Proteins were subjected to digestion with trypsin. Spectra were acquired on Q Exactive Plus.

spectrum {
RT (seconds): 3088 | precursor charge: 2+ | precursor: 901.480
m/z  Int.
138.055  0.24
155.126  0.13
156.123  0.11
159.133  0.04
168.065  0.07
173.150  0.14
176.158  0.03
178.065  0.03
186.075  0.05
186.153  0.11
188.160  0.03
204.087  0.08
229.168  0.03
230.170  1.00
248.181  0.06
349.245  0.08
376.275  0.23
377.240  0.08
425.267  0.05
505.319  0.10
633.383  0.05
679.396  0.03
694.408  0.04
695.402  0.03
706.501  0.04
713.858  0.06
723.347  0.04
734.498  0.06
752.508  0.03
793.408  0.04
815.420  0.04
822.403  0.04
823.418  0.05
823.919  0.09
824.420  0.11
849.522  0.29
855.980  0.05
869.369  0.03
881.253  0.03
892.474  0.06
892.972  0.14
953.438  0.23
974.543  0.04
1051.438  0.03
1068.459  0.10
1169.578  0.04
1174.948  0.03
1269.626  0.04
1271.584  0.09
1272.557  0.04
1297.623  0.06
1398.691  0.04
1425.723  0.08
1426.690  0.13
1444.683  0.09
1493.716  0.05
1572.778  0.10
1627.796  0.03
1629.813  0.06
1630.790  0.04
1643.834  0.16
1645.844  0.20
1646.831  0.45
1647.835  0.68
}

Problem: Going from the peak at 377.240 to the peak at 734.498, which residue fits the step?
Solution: Spacing 357.258 -> lysine (K) with a TMT 6/10/11-plex tag, residue mass 357.258.

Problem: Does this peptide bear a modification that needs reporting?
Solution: Yes; a TMT 6/10/11-plex tag on the N-terminus, a TMT 6/10/11-plex tag on K2, carbamidomethylation on C4, carbamidomethylation on C5 and a TMT 6/10/11-plex tag on K8.

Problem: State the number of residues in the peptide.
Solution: Length: 8 residues.

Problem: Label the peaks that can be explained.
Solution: {"y1": 376.275, "y2": 505.319, "y3": 633.383, "y4": 793.408, "y5": 953.438, "y6": 1068.459, "y7": 1425.723, "b1": 377.240, "b2": 734.498, "b3": 849.522, "b5": 1169.578, "b7": 1426.690, "b7++": 713.858, "y6-NH3": 1051.438, "a1": 349.245, "a2": 706.501, "a7": 1398.691, "precursor-H2O++": 892.474, "precursor-NH3++": 892.972, "intact tag": 230.170}

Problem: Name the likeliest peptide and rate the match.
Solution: [+229.1629]-FK[+229.1629]DC[+57.0215]C[+57.0215]QEK[+229.1629]
How sure: firm, 99%